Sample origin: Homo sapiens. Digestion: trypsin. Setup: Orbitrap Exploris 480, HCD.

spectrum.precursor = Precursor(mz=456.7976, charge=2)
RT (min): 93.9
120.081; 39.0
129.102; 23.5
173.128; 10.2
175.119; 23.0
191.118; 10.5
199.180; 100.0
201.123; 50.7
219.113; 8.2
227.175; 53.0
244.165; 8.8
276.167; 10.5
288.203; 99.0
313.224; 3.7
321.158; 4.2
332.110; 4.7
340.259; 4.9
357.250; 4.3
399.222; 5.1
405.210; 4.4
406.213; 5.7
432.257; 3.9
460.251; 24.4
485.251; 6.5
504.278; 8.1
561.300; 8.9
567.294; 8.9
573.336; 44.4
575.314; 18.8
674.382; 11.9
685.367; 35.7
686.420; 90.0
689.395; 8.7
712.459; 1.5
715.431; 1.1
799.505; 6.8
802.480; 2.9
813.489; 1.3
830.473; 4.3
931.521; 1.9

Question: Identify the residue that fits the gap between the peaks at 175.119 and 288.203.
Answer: With a residue mass of 113.084, leucine or isoleucine (L/I) matches the gap of 113.084.

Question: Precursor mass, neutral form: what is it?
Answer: Mass (neutral) 911.581 Da, computed as (m/z − 1.00728) × 2.

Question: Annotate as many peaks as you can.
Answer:
- 175.119: y1
- 199.180: a2
- 227.175: b2
- 288.203: y2
- 340.259: b3
- 399.222: internal ILGD
- 460.251: y4
- 573.336: y5
- 686.420: y6
- 799.505: y7

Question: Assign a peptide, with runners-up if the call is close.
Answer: LIILGDIR (0.99)

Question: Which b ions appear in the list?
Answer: b2 and b3.

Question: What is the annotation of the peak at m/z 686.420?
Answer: m/z 686.420 = y6; the last 6 residues (ILGDIR), charge 1+.

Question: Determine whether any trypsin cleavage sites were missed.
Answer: No missed sites.

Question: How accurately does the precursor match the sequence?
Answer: The m/z should be 456.7975 in theory, so the error is +0.3 ppm.